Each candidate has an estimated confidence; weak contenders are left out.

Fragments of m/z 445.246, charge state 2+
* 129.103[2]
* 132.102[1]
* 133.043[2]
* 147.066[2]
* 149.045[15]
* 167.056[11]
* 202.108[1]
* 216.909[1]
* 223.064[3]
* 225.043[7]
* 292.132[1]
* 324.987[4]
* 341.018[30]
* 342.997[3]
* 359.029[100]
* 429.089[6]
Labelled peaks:
132.102 → y1
292.132 → y2
129.103 → a1
133.043 → immonium C(cam)
Matches: {"[+57.0215]-VKAELC[+57.0215]L": "doubtful, 20%", "VK[+57.0215]AELC[+57.0215]L": "doubtful, 5%"}
Same sequence; the site is what is uncertain.

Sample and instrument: Sampled organism(s): Homo sapiens. The digest was prepared with trypsin. Setup: Q Exactive, HCD.